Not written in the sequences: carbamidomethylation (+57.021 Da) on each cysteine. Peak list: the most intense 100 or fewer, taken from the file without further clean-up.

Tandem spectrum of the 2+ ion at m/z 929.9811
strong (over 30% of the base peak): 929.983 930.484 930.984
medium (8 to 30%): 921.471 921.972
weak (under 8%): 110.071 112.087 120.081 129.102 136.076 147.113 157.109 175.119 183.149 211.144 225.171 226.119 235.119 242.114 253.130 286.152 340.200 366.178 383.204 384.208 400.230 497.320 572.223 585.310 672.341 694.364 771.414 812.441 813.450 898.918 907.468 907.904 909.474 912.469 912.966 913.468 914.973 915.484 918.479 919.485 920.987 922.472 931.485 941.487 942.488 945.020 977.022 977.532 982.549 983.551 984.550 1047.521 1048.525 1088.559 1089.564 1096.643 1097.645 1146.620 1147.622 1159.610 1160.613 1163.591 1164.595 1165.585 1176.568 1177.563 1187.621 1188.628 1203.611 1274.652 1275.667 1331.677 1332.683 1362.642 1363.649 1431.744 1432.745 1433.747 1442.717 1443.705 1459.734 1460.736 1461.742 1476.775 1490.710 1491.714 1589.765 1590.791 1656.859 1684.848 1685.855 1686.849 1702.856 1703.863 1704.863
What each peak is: 112.087 immonium R-NH3, 120.081 immonium F, 157.109 y1-H2O, 175.119 y1, 226.119 int(QP), 286.152 y2-NH3, 383.204 y3-NH3, 384.208 y3-NH3 isotope, 400.230 y3, 497.320 b4, 585.310 y5, 672.341 y6, 771.414 y7, 812.441 b6, 813.450 b6 isotope, 918.479 y8, 919.485 y8 isotope, 920.987 parent-H2O 2+, 921.471 parent-NH3 2+, 921.972 parent-NH3 2+ isotope, 922.472 parent-NH3 2+ 2nd isotope, 929.983 parent 2+, 930.484 parent 2+ isotope, 930.984 parent 2+ 2nd isotope, 931.485 parent 2+ 3rd isotope, 941.487 b7, 942.488 b7 isotope, 1047.521 y9, 1048.525 y9 isotope, 1088.559 b8, 1089.564 b8 isotope, 1176.568 y10, 1177.563 y10 isotope, 1187.621 b9, 1188.628 b9 isotope, 1274.652 b10, 1331.677 b11, 1332.683 b11 isotope, 1362.642 y11, 1363.649 y11 isotope, 1431.744 a12, 1432.745 a12 isotope, 1433.747 a12 2nd isotope, 1442.717 b12-NH3, 1459.734 b12, 1460.736 b12 isotope, 1461.742 b12 2nd isotope, 1490.710 y12, 1491.714 y12 isotope, 1589.765 y13, 1656.859 a14, 1684.848 b14, 1685.855 b14 isotope, 1686.849 b14 2nd isotope, 1702.856 y14, 1703.863 y14 isotope, 1704.863 y14 2nd isotope
Candidate sequences:
1. RLVQWEEFVSGQPQR (confident, 99%)
Modified residues: none; Calculated mass: 1857.9486 Da; Precursor error: -0.5 ppm; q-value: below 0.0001; Observed mass: 1857.948 Da; Stretches of unproven order: P13-Q14

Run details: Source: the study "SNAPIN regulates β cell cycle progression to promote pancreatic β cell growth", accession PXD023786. Organism: Mus musculus. The sample: strain: Min6; material: pancreatic beta cell line cells; treatment: anti-Flag pull-down; extract: Flag immunoprecipitation eluate. Digestion was done with trypsin. Spectra were recorded on Orbitrap Fusion Lumos using HCD fragmentation.